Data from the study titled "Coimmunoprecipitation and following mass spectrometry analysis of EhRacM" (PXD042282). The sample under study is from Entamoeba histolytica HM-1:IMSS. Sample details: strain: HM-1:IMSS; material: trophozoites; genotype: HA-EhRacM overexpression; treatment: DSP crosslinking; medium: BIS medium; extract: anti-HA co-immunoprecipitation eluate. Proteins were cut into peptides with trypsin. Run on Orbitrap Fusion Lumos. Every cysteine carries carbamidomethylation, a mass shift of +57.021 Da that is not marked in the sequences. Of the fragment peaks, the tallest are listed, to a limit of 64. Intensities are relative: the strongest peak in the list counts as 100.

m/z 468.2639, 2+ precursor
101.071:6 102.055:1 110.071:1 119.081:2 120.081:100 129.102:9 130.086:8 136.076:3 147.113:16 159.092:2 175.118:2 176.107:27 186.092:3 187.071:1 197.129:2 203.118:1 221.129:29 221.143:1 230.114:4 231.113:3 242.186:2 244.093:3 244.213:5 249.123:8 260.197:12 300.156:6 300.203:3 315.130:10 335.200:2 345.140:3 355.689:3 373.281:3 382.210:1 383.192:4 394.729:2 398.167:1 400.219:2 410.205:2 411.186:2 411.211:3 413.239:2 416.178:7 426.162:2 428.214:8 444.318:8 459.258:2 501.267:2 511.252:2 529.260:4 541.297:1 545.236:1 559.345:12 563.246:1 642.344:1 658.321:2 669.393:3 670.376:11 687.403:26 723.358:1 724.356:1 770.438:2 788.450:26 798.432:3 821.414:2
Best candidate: FTQDAIIK, probability 99%
Chemical formula: C43H70N10O13; Theoretical neutral mass: 934.5124 Da; Error: +0.9 ppm; Backbone bonds with an ion: 7 of 7; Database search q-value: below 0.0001; Precursor neutral mass: 934.513 Da
Peak labels: y1 (147.113), y2 (260.197), y3 (373.281), y4 (444.318), y5 (559.345), y6 (687.403), y7 (788.450), y7 2+ (394.729), b2 (249.123), b5 (563.246), y1-H2O (129.102), y1-NH3 (130.086), y2-H2O (242.186), y6-H2O (669.393), y6-NH3 (670.376), y6-H2O 2+ (335.200), y7-H2O (770.438), b2-H2O (231.113), b5-H2O (545.236), b6-H2O (658.321), a2 (221.129), precursor-H2O 2+ (459.258), int(DA) (187.071), int(TQ) (230.114), int(QD) (244.093), int(DAI) (300.156), int(QDA) (315.130), int(TQD) (345.140), int(DAII) (413.239), int(TQDA) (416.178), int(QDAI) (428.214), imm Q (101.071), imm F (120.081)